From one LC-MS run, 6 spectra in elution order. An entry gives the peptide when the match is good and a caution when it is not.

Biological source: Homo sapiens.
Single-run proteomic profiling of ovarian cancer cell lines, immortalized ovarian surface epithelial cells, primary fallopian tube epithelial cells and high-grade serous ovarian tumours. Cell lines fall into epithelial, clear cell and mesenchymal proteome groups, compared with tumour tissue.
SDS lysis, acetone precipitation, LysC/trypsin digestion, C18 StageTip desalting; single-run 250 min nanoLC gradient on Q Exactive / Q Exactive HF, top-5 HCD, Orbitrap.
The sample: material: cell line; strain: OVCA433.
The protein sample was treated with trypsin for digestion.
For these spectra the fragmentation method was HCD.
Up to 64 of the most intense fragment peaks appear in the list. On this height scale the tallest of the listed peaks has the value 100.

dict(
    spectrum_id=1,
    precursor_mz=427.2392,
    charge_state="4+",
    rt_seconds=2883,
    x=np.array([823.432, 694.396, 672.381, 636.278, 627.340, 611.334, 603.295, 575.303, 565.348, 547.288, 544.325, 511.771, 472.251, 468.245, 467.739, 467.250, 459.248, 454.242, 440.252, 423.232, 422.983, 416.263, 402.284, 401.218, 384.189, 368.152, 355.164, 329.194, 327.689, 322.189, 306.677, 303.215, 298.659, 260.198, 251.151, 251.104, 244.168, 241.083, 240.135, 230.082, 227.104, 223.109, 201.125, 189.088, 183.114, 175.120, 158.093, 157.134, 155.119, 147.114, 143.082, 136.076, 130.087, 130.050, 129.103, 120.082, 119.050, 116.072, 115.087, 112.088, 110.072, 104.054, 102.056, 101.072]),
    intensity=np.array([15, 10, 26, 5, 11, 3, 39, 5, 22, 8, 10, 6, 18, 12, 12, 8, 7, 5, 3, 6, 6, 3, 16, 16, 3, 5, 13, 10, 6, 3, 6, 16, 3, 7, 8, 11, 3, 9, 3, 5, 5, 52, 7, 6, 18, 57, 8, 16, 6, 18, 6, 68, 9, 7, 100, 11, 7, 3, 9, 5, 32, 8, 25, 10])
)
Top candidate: KENLKAAQEEYVKR
Certainty: near certain, 99%
Alternative assignments: none close
Modifications: none
Formula: C74H124N22O24
Matched intensity: 38%
Protein match: Fructose-bisphosphate aldolase A (ALDOA, P04075)
Taxon: Homo sapiens
Annotated peaks: 101.072 -> Q immonium, 102.056 -> E immonium, 112.088 -> R-NH3 immonium, 136.076 -> Y immonium, 158.093 -> y1-NH3, 175.120 -> y1, 240.135 -> b2-H2O, 303.215 -> y2, 355.164 -> b3-NH3, 402.284 -> y3, 422.983 -> precursor-NH3 4+, 423.232 -> precursor-NH3 4+ 13C, 467.250 -> y7-H2O 2+, 467.739 -> y7-NH3 2+, 468.245 -> b4-NH3, 511.771 -> y8 2+, 547.288 -> y9 2+, 565.348 -> y4, 611.334 -> y10 2+, 694.396 -> y5, 823.432 -> y6

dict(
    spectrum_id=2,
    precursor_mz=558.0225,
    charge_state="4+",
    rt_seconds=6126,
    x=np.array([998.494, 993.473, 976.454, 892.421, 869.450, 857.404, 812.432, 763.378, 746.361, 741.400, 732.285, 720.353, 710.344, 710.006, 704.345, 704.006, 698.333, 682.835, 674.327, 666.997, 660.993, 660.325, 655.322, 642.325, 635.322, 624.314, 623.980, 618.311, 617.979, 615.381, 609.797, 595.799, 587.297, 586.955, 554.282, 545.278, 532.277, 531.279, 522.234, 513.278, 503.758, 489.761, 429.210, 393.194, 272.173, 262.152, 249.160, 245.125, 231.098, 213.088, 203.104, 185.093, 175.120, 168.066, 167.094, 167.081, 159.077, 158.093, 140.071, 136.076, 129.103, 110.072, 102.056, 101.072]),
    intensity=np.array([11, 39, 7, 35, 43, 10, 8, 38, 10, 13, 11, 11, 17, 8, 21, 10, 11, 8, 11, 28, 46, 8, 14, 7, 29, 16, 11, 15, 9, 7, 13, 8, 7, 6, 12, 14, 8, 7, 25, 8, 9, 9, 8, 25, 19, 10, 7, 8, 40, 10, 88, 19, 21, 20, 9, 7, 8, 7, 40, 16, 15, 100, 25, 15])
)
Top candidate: TEELNREVAGHTEQLQ(+0.98)MSR
Certainty: near certain, 99%
Alternative assignments: none close
Modifications: deamidation on Q16
Formula: C90H149N29O35S
Matched intensity: 55%
Protein match: Keratin, type I cytoskeletal 19 (KRT19, P08727)
Taxon: Homo sapiens
Annotated peaks: 101.072 -> Q immonium, 102.056 -> E immonium, 110.072 -> H immonium, 158.093 -> y1-NH3, 175.120 -> y1, 203.104 -> a2, 213.088 -> b2-H2O, 231.098 -> b2, 245.125 -> y2-NH3, 262.152 -> y2, 393.194 -> y3, 513.278 -> int ELNR, 522.234 -> y4, 609.797 -> b11-H2O 2+, 623.980 -> y16 3+, 624.314 -> y16 3+ 13C, 635.322 -> y5, 660.325 -> b12-H2O 2+, 666.997 -> y17 3+, 710.006 -> y18 3+, 710.344 -> y18 3+ 13C, 746.361 -> y6-NH3, 763.378 -> y6, 892.421 -> y7, 976.454 -> y8-NH3, 993.473 -> y8

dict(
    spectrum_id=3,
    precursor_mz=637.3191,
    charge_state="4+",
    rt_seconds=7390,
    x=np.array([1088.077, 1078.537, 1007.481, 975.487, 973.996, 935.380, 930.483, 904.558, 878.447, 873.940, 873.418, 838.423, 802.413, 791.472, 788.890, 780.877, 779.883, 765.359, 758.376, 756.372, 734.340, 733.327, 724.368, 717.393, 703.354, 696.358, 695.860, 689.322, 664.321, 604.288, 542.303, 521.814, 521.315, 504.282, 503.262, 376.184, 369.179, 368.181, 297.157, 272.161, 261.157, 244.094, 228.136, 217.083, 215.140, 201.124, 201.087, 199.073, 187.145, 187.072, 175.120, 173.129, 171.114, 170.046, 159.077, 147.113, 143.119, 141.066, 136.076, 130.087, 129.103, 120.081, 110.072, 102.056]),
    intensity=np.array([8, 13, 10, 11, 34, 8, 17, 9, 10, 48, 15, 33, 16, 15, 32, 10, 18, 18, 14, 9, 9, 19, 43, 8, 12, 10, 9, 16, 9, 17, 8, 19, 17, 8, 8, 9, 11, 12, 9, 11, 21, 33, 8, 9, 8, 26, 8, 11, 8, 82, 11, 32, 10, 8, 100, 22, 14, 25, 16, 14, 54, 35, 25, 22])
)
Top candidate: DAGEGGLSLAVEGPSKAEITC(+57.02)KDNK
Certainty: near certain, 99%
Alternative assignments: none close
Modifications: carbamidomethylation on C21
Formula: C105H176N30O41S
Matched intensity: 65%
Protein match: Filamin-C (FLNC, Q14315)
Taxon: Homo sapiens
Annotated peaks: 102.056 -> E immonium, 129.103 -> y1-H2O, 130.087 -> y1-NH3, 143.119 -> int GL-CO, 147.113 -> y1, 159.077 -> a2, 171.114 -> int GL, 173.129 -> int LS-CO, 187.072 -> b2, 187.145 -> int IT-CO, 201.087 -> int AE, 201.124 -> int LS, 215.140 -> int IT, 228.136 -> int GGL, 244.094 -> b3, 261.157 -> y2, 272.161 -> int SLA, 376.184 -> y3, 504.282 -> y4, 695.860 -> y12 2+, 696.358 -> y12 2+ 13C, 724.368 -> y13 2+, 765.359 -> y6, 779.883 -> y14-H2O 2+, 788.890 -> y14 2+, 838.423 -> y15 2+, 873.940 -> y16 2+, 878.447 -> y7, 930.483 -> y17 2+, 973.996 -> y18 2+, 1007.481 -> y8, 1078.537 -> y9

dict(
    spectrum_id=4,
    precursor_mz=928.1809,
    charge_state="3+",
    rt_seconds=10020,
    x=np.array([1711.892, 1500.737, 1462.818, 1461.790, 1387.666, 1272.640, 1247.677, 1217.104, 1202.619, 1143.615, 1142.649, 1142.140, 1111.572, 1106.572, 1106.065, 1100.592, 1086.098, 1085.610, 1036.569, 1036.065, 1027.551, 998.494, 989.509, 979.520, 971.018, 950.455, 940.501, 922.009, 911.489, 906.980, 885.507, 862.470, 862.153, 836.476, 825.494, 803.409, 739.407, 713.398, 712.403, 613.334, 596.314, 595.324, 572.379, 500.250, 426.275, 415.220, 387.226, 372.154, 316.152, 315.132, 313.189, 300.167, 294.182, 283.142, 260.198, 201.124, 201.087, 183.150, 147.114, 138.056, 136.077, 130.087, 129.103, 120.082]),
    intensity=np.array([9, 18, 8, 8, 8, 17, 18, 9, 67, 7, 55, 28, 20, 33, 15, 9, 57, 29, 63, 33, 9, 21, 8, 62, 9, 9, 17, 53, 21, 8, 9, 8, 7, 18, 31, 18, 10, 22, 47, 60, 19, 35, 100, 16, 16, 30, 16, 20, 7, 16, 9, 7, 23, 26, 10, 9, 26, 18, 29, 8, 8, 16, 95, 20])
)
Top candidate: AENGKLVIN(+0.98)GNPITIFQERDPSKIK
Certainty: near certain, 99%
Alternative assignments: none close
Modifications: deamidation on N9
Formula: C123H204N34O39
Matched intensity: 68%
Protein match: Glyceraldehyde-3-phosphate dehydrogenase (GAPDH, P04406)
Taxon: Homo sapiens
Annotated peaks: 120.082 -> F immonium, 129.103 -> y1-H2O, 130.087 -> y1-NH3, 147.114 -> y1, 201.087 -> b2, 260.198 -> y2, 300.167 -> int NGK, 313.189 -> int PSK, 315.132 -> b3, 372.154 -> b4, 426.275 -> int PSKI, 500.250 -> b5, 572.379 -> y5, 595.324 -> b6-H2O, 596.314 -> b6-NH3, 613.334 -> b6, 712.403 -> b7, 825.494 -> b8, 836.476 -> y14 2+, 922.009 -> y16 2+, 940.501 -> b9, 971.018 -> y17-NH3 2+, 979.520 -> y17 2+, 1027.551 -> y18-NH3 2+, 1036.065 -> y18 2+, 1036.569 -> y18 2+ 13C, 1085.610 -> y19 2+, 1100.592 -> y9, 1106.065 -> b20 2+, 1106.572 -> b20 2+ 13C, 1111.572 -> b11, 1142.140 -> y20 2+, 1142.649 -> y20 2+ 13C, 1247.677 -> y10, 1461.790 -> y12

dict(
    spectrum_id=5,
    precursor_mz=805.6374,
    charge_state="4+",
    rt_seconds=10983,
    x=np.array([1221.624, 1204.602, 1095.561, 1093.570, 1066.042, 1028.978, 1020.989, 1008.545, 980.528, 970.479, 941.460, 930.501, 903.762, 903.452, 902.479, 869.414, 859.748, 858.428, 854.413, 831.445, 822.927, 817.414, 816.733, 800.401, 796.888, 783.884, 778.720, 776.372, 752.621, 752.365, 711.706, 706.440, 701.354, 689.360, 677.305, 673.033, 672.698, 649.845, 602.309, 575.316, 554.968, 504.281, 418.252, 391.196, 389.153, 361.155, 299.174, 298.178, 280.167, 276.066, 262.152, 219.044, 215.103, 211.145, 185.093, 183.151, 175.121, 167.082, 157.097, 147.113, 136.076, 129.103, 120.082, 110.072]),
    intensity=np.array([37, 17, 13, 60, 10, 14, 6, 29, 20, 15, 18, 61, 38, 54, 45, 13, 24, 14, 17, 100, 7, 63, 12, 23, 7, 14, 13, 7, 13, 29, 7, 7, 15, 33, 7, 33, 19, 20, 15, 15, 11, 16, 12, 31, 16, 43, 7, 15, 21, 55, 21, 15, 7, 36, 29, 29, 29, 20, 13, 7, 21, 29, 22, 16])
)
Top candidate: VDPSLMEDSDDGPSLPTKQNEEFRPFIR
Certainty: very likely, 90%
Alternative assignments: none close
Modifications: none
Formula: C139H215N37O49S
Matched intensity: 27%
Protein match: Protein RER1 (RER1, O15258)
Taxon: Homo sapiens
Annotated peaks: 120.082 -> F immonium, 175.121 -> y1, 215.103 -> b2, 280.167 -> int PSL-H2O, 298.178 -> int PSL, 418.252 -> y6 2+, 672.698 -> y17 3+, 673.033 -> y17 3+ 13C, 816.733 -> y21 3+, 822.927 -> y13-NH3 2+, 831.445 -> y13 2+, 859.748 -> y22 3+, 1008.545 -> y17 2+, 1066.042 -> y18 2+, 1093.570 -> y8

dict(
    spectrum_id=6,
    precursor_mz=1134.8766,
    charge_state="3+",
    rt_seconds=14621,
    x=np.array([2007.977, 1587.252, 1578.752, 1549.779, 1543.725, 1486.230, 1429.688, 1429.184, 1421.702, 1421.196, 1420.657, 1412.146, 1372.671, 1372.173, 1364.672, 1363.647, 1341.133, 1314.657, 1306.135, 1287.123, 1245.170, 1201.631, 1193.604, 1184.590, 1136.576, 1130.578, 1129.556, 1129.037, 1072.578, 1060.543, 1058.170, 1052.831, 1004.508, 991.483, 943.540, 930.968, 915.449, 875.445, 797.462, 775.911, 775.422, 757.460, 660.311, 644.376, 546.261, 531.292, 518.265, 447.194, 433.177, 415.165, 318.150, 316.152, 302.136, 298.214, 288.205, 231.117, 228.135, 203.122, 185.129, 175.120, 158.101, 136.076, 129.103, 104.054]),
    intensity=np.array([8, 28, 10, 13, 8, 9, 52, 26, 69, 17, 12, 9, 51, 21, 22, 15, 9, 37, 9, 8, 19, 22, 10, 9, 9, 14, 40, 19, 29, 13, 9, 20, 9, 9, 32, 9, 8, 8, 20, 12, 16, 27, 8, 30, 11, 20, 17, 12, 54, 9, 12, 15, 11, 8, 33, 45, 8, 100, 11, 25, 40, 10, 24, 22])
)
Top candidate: MVSDINN(+0.98)GWQHLEQAEKGYEEWLLNEIR
Certainty: toss-up, 60%
Alternative assignments: MVSDINNGWQHLEQ(+0.98)AEKGYEEWLLNEIR, toss-up, 40%
Same sequence; the site is what is uncertain.
Protein match: Alpha-actinin-4 (ACTN4, O43707)
Taxon: Homo sapiens
Annotated peaks (first sequence): 104.054 -> M immonium, 136.076 -> Y immonium, 175.120 -> y1, 203.122 -> a2, 228.135 -> int IN, 231.117 -> b2, 288.205 -> y2, 302.136 -> int VSD, 316.152 -> int SDI, 318.150 -> b3, 415.165 -> b4-H2O, 433.177 -> b4, 518.265 -> a5, 531.292 -> y4, 546.261 -> b5, 644.376 -> y5, 660.311 -> b6, 757.460 -> y6, 875.445 -> y14 2+, 930.968 -> y15-NH3 2+, 943.540 -> y7, 1058.170 -> y26 3+, 1060.543 -> y17 2+, 1072.578 -> y8, 1184.590 -> y9-NH3, 1201.631 -> y9, 1306.135 -> y21-NH3 2+, 1314.657 -> y21 2+, 1363.647 -> y22-NH3 2+, 1364.672 -> y10, 1372.173 -> y22 2+, 1372.671 -> y22 2+ 13C, 1420.657 -> y23-NH3 2+, 1421.702 -> y11, 1429.184 -> y23 2+, 1429.688 -> y23 2+ 13C